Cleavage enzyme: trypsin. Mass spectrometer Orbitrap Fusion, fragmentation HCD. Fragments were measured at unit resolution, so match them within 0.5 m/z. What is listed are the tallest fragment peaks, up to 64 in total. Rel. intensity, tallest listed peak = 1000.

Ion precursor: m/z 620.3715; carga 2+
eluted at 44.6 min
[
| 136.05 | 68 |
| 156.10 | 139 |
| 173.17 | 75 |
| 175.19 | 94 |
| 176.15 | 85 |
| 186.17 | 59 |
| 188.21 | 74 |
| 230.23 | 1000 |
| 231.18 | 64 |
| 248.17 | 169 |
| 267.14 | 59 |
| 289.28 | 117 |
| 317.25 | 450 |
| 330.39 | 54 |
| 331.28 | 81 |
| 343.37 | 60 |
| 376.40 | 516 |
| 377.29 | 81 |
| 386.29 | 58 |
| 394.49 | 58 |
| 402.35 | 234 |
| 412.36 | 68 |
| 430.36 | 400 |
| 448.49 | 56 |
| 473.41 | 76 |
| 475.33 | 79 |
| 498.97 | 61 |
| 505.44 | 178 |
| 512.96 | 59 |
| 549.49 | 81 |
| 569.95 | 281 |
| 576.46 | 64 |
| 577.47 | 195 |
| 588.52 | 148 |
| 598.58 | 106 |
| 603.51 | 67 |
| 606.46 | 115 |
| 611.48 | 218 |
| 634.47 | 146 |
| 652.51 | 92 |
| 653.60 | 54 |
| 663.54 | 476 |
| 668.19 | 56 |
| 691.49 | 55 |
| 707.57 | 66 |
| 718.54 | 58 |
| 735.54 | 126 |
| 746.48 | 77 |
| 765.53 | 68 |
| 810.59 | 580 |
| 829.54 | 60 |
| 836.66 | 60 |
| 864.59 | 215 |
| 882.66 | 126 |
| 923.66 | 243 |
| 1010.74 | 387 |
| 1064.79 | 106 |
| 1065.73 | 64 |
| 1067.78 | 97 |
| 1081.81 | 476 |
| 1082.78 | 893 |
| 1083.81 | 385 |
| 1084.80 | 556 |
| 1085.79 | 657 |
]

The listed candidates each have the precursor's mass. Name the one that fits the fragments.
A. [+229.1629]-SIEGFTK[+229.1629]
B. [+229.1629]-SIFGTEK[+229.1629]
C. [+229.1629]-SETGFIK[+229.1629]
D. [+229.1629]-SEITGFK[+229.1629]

Answer: B
The number of matched b and y ions is 6 for A, 12 for B, 4 for C and 4 for D.

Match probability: 99%
Fragment assignments:
289.28  a(1)
317.25  b(1)
376.40  y(1)
377.29  y(1) isotope
402.35  a(2)
412.36  b(2)-H2O
430.36  b(2)
505.44  y(2)
549.49  a(3)
577.47  b(3)
588.52  y(3)-H2O
606.46  y(3)
611.48  p-H2O++
634.47  b(4)
663.54  y(4)
707.57  a(5)
718.54  b(5)-NH3
735.54  b(5)
810.59  y(5)
836.66  a(6)
864.59  b(6)
923.66  y(6)